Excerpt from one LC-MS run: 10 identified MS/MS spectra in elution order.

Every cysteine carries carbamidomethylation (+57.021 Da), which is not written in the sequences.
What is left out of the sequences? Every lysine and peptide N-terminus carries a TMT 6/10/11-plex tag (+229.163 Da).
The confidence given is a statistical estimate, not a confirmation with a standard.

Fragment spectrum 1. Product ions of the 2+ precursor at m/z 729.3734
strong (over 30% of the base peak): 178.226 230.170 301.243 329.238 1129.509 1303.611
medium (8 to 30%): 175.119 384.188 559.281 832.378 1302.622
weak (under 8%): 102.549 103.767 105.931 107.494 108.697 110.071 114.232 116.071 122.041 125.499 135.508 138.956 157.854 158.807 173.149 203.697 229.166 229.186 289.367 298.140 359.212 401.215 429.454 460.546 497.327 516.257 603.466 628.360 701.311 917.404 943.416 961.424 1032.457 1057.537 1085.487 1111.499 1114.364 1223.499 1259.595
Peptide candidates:
1. VPAEGSEGTPER, 0.99
Modified residues: only the fixed ones | Monoisotopic mass: 1456.7361 Da | Backbone bonds with an ion: 7 of 11 | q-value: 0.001 | Order taken from the database: G5-E7, G8-T9, P10-E11
Peak identities: 175.12 is y1, 401.22 is y3, 559.28 is y5, 832.38 is y8, 961.42 is y9, 1032.46 is y10, 1129.51 is y11, 329.24 is b1, 497.33 is b3, 1057.54 is b9, 384.19 is y3-NH3, 943.42 is y9-H2O, 1111.50 is y11-H2O, 301.24 is a1, 298.14 is PAE internal, 230.17 is cleaved tag

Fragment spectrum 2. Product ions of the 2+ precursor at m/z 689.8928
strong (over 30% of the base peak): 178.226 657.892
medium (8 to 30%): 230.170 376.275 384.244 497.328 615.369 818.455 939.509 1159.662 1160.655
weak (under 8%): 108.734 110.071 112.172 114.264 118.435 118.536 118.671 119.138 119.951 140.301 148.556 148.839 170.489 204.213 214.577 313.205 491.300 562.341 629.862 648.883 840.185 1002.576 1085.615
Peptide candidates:
1. M(+15.99)AIQQADK, 0.90
Modified residues: oxidation on M1 | Monoisotopic mass: 1377.7692 Da | Backbone bonds with an ion: 5 of 7 | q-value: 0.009 | Order taken from the database: A2-I3
Peak identities: 376.28 is y1, 491.30 is y2, 562.34 is y3, 818.46 is y5, 1002.58 is y7, 384.24 is b2-CH4SO, 497.33 is b3-CH4SO, 939.51 is b7-CH4SO, 657.89 is parent-CH4SO(2+), 230.17 is cleaved tag

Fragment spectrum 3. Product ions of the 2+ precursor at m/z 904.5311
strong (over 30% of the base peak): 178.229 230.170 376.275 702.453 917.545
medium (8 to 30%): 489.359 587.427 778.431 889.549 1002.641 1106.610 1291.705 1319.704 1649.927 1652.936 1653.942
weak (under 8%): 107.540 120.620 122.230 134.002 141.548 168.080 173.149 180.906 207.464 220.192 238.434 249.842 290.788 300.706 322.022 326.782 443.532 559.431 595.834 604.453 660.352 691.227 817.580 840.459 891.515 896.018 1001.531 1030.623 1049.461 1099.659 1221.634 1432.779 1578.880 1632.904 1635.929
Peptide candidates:
1. KDSQICELK, 0.99
Modified residues: only the fixed ones | Monoisotopic mass: 1807.0482 Da | Backbone bonds with an ion: 7 of 8 | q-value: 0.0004 | Order taken from the database: S3-Q4
Peak identities: 376.28 is y1, 489.36 is y2, 778.43 is y4, 891.52 is y5, 1106.61 is y7, 1221.63 is y8, 587.43 is b1, 702.45 is b2, 917.55 is b4, 1030.62 is b5, 595.83 is b6(2+), 1319.70 is b7, 660.35 is b7(2+), 1432.78 is b8, 559.43 is a1, 889.55 is a4, 1291.71 is a7, 896.02 is parent-NH3(2+), 230.17 is cleaved tag

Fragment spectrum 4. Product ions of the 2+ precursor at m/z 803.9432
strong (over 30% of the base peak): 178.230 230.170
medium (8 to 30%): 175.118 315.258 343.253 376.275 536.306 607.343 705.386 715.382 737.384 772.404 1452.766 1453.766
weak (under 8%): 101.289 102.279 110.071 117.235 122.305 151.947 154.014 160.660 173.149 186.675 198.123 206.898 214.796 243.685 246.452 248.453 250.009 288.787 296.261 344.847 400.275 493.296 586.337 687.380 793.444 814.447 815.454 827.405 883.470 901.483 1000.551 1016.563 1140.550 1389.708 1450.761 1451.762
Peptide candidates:
1. LGGEEVSVACK, 0.90
Modified residues: only the fixed ones | Monoisotopic mass: 1605.8802 Da | Backbone bonds with an ion: 9 of 10 | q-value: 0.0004 | Source protein: Alpha-2-HS-glycoprotein (Ahsg, P24090) | Taxon: Rattus norvegicus | Order taken from the database: G3-E4
Peak identities: 376.28 is y1, 536.31 is y2, 607.34 is y3, 793.44 is y5, 343.25 is b1, 400.28 is b2, 586.34 is b4, 715.38 is b5, 814.45 is b6, 901.48 is b7, 1000.55 is b8, 883.47 is b7-H2O, 315.26 is a1, 230.17 is cleaved tag

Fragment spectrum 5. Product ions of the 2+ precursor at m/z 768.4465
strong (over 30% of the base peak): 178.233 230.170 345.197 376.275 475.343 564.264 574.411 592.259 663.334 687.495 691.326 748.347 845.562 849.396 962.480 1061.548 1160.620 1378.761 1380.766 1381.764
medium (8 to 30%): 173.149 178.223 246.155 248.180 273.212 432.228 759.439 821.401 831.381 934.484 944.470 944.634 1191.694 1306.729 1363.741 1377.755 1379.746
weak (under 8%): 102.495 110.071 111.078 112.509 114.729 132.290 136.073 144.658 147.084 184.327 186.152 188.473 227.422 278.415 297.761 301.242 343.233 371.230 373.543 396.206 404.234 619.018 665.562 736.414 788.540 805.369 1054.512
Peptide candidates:
1. DSCVGTLVVK, 0.99
Modified residues: only the fixed ones | Monoisotopic mass: 1534.8795 Da | Backbone bonds with an ion: 9 of 9 | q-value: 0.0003 | Source protein: Complement C3 (C3, P01026) | Taxon: Rattus norvegicus | Order taken from the database: none
Peak identities: 376.28 is y1, 475.34 is y2, 574.41 is y3, 687.50 is y4, 788.54 is y5, 845.56 is y6, 944.63 is y7, 1191.69 is y9, 345.20 is b1, 432.23 is b2, 592.26 is b3, 691.33 is b4, 748.35 is b5, 849.40 is b6, 962.48 is b7, 1061.55 is b8, 1160.62 is b9, 831.38 is b6-H2O, 944.47 is b7-H2O, 404.23 is a2, 564.26 is a3, 663.33 is a4, 821.40 is a6, 934.48 is a7, 759.44 is parent-H2O(2+), 371.23 is VGTL internal, 230.17 is cleaved tag

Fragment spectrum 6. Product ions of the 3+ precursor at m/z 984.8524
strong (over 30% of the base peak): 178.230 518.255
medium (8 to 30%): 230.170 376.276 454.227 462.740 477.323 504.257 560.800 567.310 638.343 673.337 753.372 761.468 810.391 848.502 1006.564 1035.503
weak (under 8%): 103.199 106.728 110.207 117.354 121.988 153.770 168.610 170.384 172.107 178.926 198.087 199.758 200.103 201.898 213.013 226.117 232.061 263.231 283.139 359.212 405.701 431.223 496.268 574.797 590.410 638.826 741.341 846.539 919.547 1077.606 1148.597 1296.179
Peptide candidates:
1. EHAADGPQLQSLAQAEASASGNLTK, 0.99
Modified residues: only the fixed ones | Monoisotopic mass: 2951.5354 Da | Backbone bonds with an ion: 18 of 24 | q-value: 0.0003 | Source protein: A-kinase anchor protein 12 (Akap12, Q5QD51) | Taxon: Rattus norvegicus | Order taken from the database: S11-E16, G21-N22
Peak identities: 376.28 is y1, 477.32 is y2, 590.41 is y3, 761.47 is y5, 848.50 is y6, 919.55 is y7, 1006.56 is y8, 1077.61 is y9, 359.21 is b1, 496.27 is b2, 567.31 is b3, 638.34 is b4, 753.37 is b5, 810.39 is b6, 405.70 is b6(2+), 454.23 is b7(2+), 1035.50 is b8, 518.26 is b8(2+), 1148.60 is b9, 574.80 is b9(2+), 638.83 is b10(2+), 673.34 is b11-H2O(2+), 172.11 is AQ-CO internal, 200.10 is AQ internal, 226.12 is PQ internal, 283.14 is GPQ internal, 230.17 is cleaved tag

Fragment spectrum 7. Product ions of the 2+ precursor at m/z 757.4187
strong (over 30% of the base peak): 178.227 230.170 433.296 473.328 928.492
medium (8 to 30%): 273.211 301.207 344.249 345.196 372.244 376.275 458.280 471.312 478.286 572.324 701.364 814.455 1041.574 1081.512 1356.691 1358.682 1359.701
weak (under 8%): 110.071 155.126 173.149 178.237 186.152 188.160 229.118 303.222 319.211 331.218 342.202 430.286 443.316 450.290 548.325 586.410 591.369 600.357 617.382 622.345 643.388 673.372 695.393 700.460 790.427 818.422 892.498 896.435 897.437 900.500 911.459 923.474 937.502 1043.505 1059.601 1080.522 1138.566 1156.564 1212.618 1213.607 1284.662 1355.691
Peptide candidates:
1. TFLATEMDK, 0.90
Modified residues: only the fixed ones | Monoisotopic mass: 1512.8264 Da | Backbone bonds with an ion: 5 of 8 | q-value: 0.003 | Order taken from the database: A4-E6, M7-D8
Peak identities: 376.28 is y1, 622.35 is y3, 923.47 is y6, 331.22 is b1, 478.29 is b2, 591.37 is b3, 892.50 is b6, 1138.57 is b8, 303.22 is a1, 450.29 is a2, 230.17 is cleaved tag

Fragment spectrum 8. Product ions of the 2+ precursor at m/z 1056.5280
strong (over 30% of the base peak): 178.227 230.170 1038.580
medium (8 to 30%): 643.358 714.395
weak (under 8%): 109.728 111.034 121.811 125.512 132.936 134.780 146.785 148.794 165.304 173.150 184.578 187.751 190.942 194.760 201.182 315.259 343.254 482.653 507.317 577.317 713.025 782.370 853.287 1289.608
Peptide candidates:
1. IANDAIQDM(+15.99)LCDMK, 0.90
Modified residues: oxidation on M9 | Monoisotopic mass: 2111.0467 Da | Backbone bonds with an ion: 5 of 13 | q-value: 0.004 | Source protein: Afamin (Afm, P36953) | Taxon: Rattus norvegicus | Order taken from the database: A2-D4, I6-L10, C11-D12, M13-K14
Peak identities: 507.32 is y2, 782.37 is y4, 343.25 is b1, 643.36 is b4, 714.40 is b5, 315.26 is a1, 230.17 is cleaved tag

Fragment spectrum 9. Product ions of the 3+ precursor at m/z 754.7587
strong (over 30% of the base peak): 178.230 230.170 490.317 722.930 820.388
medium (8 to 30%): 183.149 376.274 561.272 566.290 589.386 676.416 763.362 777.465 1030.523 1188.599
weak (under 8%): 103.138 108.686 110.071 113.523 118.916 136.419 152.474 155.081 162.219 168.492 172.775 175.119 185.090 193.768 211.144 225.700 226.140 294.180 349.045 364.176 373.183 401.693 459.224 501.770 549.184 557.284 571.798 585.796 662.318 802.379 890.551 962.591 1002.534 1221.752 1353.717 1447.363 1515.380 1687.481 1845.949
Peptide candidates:
1. SEDTTGPITGLALTSVNK, 0.99
Modified residues: only the fixed ones | Monoisotopic mass: 2261.2520 Da | Backbone bonds with an ion: 12 of 17 | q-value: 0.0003 | Source protein: Golgi brefeldin A resistant guanine nucleotide exchange factor 1 (Gbf1, F1M8X9) | Taxon: Rattus norvegicus | Order taken from the database: S1-D3, P7-I8, T9-G10, L11-A12
Peak identities: 376.27 is y1, 490.32 is y2, 589.39 is y3, 676.42 is y4, 777.47 is y5, 890.55 is y6, 561.27 is b3, 662.32 is b4, 763.36 is b5, 820.39 is b6, 1030.52 is b8, 1188.60 is b10, 802.38 is b6-H2O, 1002.53 is a8, 155.08 is GP internal, 183.15 is PI-CO internal, 211.14 is PI internal, 230.17 is cleaved tag

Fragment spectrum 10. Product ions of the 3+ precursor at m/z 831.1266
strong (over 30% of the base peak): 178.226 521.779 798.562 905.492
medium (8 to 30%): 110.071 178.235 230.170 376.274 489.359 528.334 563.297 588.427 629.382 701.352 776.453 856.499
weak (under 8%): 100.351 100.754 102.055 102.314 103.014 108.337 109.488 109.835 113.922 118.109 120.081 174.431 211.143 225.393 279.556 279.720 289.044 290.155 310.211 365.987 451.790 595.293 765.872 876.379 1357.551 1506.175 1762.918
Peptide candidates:
1. ANITFEHM(+15.99)FEEVPIVIK, 0.99
Modified residues: oxidation on M8 | Monoisotopic mass: 2490.3598 Da | Backbone bonds with an ion: 10 of 16 | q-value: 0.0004 | Source protein: Eukaryotic translation initiation factor 3 subunit H (Eif3h, Q6P9U8) | Taxon: Rattus norvegicus | Order taken from the database: A1-I3, F9-V12, P13-I14
Peak identities: 376.27 is y1, 489.36 is y2, 588.43 is y3, 798.56 is y5, 528.33 is b3, 629.38 is b4, 776.45 is b5, 905.49 is b6, 521.78 is b7(2+), 595.29 is b8(2+), 211.14 is PI internal, 310.21 is VPI internal, 102.06 is Imm-E, 110.07 is Imm-H, 120.08 is Imm-F, 230.17 is cleaved tag

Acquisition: Biological source: Rattus norvegicus. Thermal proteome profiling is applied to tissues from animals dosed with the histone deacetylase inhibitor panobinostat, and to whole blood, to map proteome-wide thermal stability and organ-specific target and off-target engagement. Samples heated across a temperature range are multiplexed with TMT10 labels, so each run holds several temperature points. Digestion was done with trypsin. Instrument = Q Exactive; fragmentation = HCD.